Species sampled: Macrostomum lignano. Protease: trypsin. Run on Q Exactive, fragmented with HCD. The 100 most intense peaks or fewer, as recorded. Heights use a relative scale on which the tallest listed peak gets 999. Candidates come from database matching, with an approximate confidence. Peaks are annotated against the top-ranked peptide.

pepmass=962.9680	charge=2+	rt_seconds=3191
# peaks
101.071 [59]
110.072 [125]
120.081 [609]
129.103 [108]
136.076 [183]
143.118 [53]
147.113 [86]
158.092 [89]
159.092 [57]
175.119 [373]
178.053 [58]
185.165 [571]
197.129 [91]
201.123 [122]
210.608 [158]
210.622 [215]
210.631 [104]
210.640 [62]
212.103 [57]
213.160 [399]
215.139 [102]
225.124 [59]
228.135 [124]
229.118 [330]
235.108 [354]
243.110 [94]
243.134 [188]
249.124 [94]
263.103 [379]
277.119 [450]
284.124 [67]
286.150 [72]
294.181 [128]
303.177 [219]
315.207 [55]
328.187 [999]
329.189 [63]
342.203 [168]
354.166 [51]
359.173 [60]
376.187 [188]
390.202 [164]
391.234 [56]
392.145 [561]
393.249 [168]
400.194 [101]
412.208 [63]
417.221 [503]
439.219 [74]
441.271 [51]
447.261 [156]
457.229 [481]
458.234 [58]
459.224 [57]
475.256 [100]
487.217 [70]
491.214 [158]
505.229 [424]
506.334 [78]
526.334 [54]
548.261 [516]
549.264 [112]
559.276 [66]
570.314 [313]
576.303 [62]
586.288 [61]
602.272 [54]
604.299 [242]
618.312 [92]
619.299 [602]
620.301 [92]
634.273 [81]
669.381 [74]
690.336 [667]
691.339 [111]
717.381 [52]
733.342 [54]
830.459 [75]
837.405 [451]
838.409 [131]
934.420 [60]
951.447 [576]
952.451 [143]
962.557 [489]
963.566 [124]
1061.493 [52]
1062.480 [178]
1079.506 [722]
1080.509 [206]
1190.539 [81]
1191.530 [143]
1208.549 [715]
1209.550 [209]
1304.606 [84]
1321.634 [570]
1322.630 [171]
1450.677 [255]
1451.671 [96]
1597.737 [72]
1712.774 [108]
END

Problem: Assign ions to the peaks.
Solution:
y1 +R	175.119
y2 +Q	303.177
y3 +N	417.221
y4 +M	548.261
y5 +A	619.299
y6 +A	690.336
y7 +F	837.405
y8 +N	951.447
y9 +Q	1079.506
y10 +E	1208.549
y11 +L	1321.634
y12 +E	1450.677
y13 +F	1597.737
y14 +D	1712.774
b2 +VL	213.160
b3 +D	328.187
b4 +F	475.256
b5 +E	604.299
b6 +L	717.381
y1-17	158.092
y2-17	286.150
y3-17	400.194
y5-17	602.272
y8-17	934.420
y9-17	1062.480
y10-18	1190.539
y10-17	1191.530
y11-17	1304.606
b5-18	586.288
a2	185.165
a4	447.261
a5	576.303
LD-28 internal	201.123
EL-28 internal	215.139
EL-18 internal	225.124
LD internal	229.118
DF-28 internal	235.108
QN internal	243.110
EL internal	243.134
FE-28 internal	249.124
DF internal	263.103
FE internal	277.119
LDF internal	376.187
FEL internal	390.202
DFE internal	392.145
LDFE internal	505.229
imm. Q	101.071
imm. F	120.081
b3 M+1	329.189
y4 M+1	549.264
y5 M+1	620.301
y6 M+1	691.339
y7 M+1	838.409
y8 M+1	952.451
y9 M+1	1080.509
y10 M+1	1209.550
y11 M+1	1322.630
y12 M+1	1451.671

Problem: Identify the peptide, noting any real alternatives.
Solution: VLDFELEQNFAAMNQR (very strong, 99%)

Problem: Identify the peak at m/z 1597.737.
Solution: m/z 1597.737 is labelled y13, which refers to the last 13 residues (FELEQNFAAMNQR), charge 1+.

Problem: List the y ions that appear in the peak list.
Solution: y1, y2, y3, y4, y5, y6, y7, y8, y9, y10, y11, y12, y13 and y14.

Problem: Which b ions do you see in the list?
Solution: b2, b3, b4, b5 and b6.

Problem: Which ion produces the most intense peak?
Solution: At m/z 328.187 the ion is b3, which denotes the first 3 residues (VLD), charge 1+.